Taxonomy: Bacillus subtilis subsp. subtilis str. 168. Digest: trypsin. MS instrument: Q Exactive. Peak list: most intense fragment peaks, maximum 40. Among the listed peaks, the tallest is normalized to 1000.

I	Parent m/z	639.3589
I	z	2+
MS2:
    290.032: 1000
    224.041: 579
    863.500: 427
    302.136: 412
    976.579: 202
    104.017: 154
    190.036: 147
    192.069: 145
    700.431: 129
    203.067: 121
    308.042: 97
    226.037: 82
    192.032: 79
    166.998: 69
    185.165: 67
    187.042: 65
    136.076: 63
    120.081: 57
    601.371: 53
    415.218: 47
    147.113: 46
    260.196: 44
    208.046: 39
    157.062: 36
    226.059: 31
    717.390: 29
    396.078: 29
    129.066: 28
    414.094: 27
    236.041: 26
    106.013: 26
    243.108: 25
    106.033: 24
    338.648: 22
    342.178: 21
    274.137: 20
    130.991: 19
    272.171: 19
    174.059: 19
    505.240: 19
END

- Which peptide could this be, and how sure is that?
  - SDVIYVNQVLK: 99%

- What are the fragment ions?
  136.076 (Y immonium), 147.113 (y1), 203.067 (b2), 260.196 (y2), 274.137 (a3), 302.136 (b3), 342.178 (VNQ internal), 415.218 (b4), 505.240 (YVNQ internal), 601.371 (y5), 700.431 (y6), 863.500 (y7), 976.579 (y8)

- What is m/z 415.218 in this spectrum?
  m/z: 415.218 | Ion: b4 | Description: the first 4 residues (SDVI), charge 1+

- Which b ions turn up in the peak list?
  b2, b3 and b4.

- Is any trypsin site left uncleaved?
  Missed sites: 0.

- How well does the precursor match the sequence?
  The error is +0.4 ppm, given a calculated m/z of 639.3586.